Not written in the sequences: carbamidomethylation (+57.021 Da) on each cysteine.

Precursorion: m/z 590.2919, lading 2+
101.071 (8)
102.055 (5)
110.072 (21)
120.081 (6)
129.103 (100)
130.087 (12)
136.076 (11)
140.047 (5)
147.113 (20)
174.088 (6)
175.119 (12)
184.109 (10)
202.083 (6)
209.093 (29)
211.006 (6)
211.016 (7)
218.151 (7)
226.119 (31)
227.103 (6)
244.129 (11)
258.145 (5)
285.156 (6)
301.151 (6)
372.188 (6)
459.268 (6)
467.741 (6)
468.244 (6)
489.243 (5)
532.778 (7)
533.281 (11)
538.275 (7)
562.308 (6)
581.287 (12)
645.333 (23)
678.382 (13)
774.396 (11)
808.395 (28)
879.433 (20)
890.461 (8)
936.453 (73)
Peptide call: DKGAYGENVAR [secure]
Modifications: none
Chemical formula: C49H78N16O18
Matched intensity: 45%
Bond coverage: 7 of 10
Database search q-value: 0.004
From protein: Programmed cell death 6-interacting protein-like (LOC116298363, A0A6P8IB78)
Protein positions: 266-276
Measured neutral mass: 1178.569 Da
Order not fixed by the main ion series: G6-E7, N8-A10
Labelled peaks: 102.055 is imm E, 136.076 is imm Y, 175.119 is y1, 226.119 is b2-H2O, 227.103 is b2-NH3, 244.129 is b2, 285.156 is NVA internal, 301.151 is b3, 372.188 is b4, 459.268 is y4, 532.778 is y10 2+, 581.287 is precursor-H2O 2+, 645.333 is y6, 808.395 is y7, 879.433 is y8, 936.453 is y9

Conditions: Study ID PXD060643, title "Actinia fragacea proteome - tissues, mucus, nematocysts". Species: Actinia fragacea. Sample details: extract: SDT buffer protein extract, trypsin digest. The proteins were cleaved with trypsin. The mass spectrometer used was Q Exactive HF, with HCD as the fragmentation method.